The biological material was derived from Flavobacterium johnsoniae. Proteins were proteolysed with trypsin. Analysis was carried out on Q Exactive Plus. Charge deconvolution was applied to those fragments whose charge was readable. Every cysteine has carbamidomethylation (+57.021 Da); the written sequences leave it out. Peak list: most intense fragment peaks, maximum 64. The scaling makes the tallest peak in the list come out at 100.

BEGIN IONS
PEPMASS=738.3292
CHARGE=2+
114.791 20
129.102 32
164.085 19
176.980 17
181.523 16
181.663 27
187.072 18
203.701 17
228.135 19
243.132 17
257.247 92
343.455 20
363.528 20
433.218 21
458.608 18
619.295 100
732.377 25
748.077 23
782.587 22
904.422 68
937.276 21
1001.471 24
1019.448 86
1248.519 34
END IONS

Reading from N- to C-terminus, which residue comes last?
Residue: arginine (R).

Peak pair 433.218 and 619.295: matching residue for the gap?
Delta = 186.077; match: tryptophan (W) (residue mass 186.079).

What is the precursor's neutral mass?
It is 1474.644 Da, since (m/z − 1.00728) × 2 gives that value.

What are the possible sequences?
LNNDDGDIWNSGR (99%)

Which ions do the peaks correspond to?
228.135 = b2; 433.218 = y4; 619.295 = y5; 732.377 = y6; 904.422 = y8; 1019.448 = y9; 1248.519 = y11

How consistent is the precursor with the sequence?
m/z calculated: 738.3291. Resulting error: +0.1 ppm.

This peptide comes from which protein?
alpha-L-rhamnosidase (Fjoh_4085, A5FCH3), residues 73 to 85.

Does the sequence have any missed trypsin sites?
No, none.